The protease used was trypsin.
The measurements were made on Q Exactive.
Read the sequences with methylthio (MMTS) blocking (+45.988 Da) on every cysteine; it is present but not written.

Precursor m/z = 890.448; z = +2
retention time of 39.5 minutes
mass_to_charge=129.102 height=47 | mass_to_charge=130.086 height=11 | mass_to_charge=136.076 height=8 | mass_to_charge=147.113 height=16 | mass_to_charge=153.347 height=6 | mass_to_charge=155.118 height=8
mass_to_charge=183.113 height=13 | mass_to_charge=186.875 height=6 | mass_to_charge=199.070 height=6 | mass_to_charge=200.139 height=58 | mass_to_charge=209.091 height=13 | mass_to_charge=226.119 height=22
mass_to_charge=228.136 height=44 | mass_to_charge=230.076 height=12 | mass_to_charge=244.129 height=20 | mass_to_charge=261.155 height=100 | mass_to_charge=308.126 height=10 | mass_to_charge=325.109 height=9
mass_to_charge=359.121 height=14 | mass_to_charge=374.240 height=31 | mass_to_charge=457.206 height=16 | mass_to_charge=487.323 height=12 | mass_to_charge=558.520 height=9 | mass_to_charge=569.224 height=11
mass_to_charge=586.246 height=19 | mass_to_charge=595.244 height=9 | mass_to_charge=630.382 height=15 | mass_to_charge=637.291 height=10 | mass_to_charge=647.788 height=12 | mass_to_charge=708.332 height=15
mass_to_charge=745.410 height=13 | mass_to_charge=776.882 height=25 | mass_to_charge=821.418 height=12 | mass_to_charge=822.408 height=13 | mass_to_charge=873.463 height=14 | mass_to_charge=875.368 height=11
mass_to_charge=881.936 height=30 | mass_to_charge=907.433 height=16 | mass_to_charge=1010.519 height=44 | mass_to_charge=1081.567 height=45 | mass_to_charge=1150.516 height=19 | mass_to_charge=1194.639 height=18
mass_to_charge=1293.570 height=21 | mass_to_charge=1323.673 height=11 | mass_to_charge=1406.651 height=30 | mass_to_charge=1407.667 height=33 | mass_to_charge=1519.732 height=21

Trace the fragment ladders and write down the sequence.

The precursor, m/z 890.448 with charge state 2+, has neutral mass 1778.881 Da.

y series read C-terminus first; origin at water plus a proton (19.018):
y1 147.113: +128.095 = K
y2 261.155: +114.042 = N
y3 374.240: +113.085 = L/I
y4 487.323: +113.083 = L/I
y5 630.382: +143.059 = E(+14.02)
y6 745.410: +115.028 = D
y7 873.463: +128.053 = Q
y8 1010.519: +137.056 = H
y9 1081.567: +71.048 = A
y10 1194.639: +113.072 = L/I
y11 1323.673: +129.034 = E
From the last y ion to the intact peptide (MH+): 456.22 = a gap, not read here

b ladder (N-terminus first), start = proton (1.007):
b2 228.136: +227.129 = possibly A + R, or L/I + N, or Q + V
b4 457.206: +229.070 = possibly D + N
b5 586.246: +129.040 = E
b? 907.433: +321.187 = a gap, not read here
b? 1150.516: +243.083 = possibly D + Q, or E + N, or G + W
b? 1293.570: +143.054 = E(+14.02)
b? 1406.651: +113.081 = L/I
b? 1519.732: +113.081 = L/I
Remaining mass between the last b ion and MH+ - H2O: 242.15 = possibly E + L/I, or K + N

Sequence with mass gaps: <gap 227.129><gap 229.070>ELAHQDE(me)LLNK. Any L could be I.

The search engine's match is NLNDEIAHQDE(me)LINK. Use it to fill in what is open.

Gap 227.129 -> NL (227.127)
Gap 229.070 -> ND (229.070)
Total: 1778.880 Da calculated, 1778.881 Da from the precursor.

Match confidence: 0.90
Annotated peaks:
129.102	y1-H2O
130.086	y1-NH3
147.113	y1
200.139	a2
228.136	b2
230.076	internal ND
244.129	y2-NH3
261.155	y2
359.121	internal NDE
374.240	y3
457.206	b4
487.323	y4
569.224	b5-NH3
586.246	b5
630.382	y5
745.410	y6
776.882	y13²⁺
873.463	y7
881.936	prec-NH3²⁺
907.433	b8
1010.519	y8
1081.567	y9
1150.516	b10
1194.639	y10
1293.570	b11
1323.673	y11
1406.651	b12
1519.732	b13